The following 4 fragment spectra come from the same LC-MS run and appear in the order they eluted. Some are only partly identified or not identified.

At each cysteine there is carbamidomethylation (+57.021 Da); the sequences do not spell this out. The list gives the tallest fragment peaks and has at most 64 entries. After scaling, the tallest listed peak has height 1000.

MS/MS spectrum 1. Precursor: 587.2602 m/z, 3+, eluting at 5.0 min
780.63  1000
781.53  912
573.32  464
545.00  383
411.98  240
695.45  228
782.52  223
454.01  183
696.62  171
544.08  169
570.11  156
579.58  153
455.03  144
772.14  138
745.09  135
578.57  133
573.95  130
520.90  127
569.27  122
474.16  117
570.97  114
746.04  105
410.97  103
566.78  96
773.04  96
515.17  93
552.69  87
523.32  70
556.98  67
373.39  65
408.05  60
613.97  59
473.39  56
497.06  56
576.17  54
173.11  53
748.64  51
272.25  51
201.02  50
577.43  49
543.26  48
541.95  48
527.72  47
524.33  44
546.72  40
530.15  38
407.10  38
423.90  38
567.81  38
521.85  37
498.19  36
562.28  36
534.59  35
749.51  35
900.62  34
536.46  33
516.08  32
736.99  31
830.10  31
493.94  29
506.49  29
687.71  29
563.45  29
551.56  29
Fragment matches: y10(2+) = 613.97, y11(2+) = 695.45, y12(2+) = 745.09, y13(2+) = 780.63, y13(3+) = 520.90, y14(2+) = 830.10, b2 = 201.02, b3 = 272.25, y4-H2O = 569.27, a2 = 173.11, y9(2+) or y4-NH3 = 570.11
Candidates:
1) TVAVYSEQDTGQM[Oxidation]HR with a sodium ion in place of a proton (+21.982 Da) (unlocalised) - 90%

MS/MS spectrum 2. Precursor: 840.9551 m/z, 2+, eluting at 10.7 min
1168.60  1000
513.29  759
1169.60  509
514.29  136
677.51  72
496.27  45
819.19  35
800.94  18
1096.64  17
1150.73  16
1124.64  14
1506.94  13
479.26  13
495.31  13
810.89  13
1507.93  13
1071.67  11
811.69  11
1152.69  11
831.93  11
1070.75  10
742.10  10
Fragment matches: none made
Candidates: unknown

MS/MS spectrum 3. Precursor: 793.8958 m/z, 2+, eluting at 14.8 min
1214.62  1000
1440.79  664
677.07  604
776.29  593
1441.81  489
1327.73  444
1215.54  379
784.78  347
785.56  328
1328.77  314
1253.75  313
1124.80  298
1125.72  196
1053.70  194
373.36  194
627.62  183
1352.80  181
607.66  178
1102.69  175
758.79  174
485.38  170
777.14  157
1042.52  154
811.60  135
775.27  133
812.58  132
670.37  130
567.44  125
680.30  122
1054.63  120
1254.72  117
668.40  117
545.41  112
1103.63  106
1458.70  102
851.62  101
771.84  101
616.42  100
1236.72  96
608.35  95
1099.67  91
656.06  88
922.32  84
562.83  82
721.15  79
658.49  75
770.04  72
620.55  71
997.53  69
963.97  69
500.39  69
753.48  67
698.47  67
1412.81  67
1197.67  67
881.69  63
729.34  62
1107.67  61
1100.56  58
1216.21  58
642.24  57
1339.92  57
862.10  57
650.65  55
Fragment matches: none made
Candidates: no confident match

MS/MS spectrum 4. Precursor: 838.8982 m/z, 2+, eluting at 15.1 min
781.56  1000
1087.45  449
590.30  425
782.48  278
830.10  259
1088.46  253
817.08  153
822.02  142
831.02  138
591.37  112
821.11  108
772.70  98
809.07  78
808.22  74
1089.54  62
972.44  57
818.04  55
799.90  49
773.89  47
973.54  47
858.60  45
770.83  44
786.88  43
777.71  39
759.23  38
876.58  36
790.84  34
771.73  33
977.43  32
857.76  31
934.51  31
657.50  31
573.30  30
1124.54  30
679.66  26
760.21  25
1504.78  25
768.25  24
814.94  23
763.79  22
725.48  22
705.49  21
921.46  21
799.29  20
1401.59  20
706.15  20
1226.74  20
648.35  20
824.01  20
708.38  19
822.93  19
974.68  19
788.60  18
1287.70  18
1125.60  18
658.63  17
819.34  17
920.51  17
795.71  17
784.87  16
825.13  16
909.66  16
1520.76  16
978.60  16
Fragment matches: y5 = 590.30, b10 = 1087.45, b13 = 1401.59, y5-NH3 = 573.30, precursor-H2O(2+) = 830.10, y5 M+1 = 591.37, b10 M+1 = 1088.46
Candidates:
1) DFTATFGPLDSLNTR and a sodium ion in place of a proton (+21.982 Da), position not fixed by the fragments - 90%

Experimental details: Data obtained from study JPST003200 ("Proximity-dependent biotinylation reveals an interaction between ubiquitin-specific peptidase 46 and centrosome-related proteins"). Organism(s): Mus musculus. Sample details: strain: Neuro2a; material: cells; treatment: biotin; extract: streptavidin pull-down, SDS-PAGE gel slice, in-gel trypsin digest; method: nanoLC C18, LTQ-Orbitrap Velos Pro, data-dependent CID. The protein sample was treated with trypsin for digestion. The fragment scans are low resolution (about ±0.5 m/z).